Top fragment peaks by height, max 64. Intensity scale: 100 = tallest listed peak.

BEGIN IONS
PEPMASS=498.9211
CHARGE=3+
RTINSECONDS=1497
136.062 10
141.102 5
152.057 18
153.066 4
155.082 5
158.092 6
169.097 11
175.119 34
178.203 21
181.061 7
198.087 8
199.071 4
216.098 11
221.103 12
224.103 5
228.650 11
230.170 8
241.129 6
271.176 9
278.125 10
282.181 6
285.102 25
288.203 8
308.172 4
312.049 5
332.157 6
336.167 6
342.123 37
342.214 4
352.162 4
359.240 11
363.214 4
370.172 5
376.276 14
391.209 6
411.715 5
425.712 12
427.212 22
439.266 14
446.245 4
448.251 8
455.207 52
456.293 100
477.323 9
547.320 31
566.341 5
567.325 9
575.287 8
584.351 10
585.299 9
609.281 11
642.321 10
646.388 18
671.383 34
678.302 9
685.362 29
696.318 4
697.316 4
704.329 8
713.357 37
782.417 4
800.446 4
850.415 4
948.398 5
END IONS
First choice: M[Oxidation]HGLPGSQSQPALR
Certainty: 90%
Other possibilities: MH[Oxidation]GLPGSQSQPALR, 5%
Mods: oxidation on M1 | Intensity explained: 60% | Backbone bonds with an ion: 11 of 13 | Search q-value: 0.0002 | Neutral mass: 1493.741 Da | Residues whose order the peaks leave open: M1-H2, P5-G6
Peak identities for the leading candidate:
175.119 → y1
288.203 → y2
359.240 → y3
456.293 → y4
228.650 → y4(2+)
584.351 → y5
671.383 → y6
285.102 → b2
342.123 → b3
455.207 → b4
609.281 → b6
696.318 → b7
158.092 → y1-17
271.176 → y2-17
342.214 → y3-17
439.266 → y4-17
567.325 → y5-17
782.417 → y7-17
221.103 → b2-64
278.125 → b3-64
391.209 → b4-64
678.302 → b7-18
427.212 → a4
141.102 → PA-28 internal
155.082 → PG internal
169.097 → PA internal
198.087 → SQ-18 internal
216.098 → SQ internal
282.181 → PAL internal
308.172 → HGL internal
370.172 → PGSQ internal

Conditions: Organism of origin: Mus musculus. Recorded for this sample: run type: fraction series; material: liver; genotype: Hlcs floxed; time: 24 h fasted; tmt mix: eGFP-injected control and iCre-injected Hlcs liver knockout; fraction: 18. Digestion was done with trypsin. The mass spectrometer used was Orbitrap Fusion Lumos, with HCD as the fragmentation method.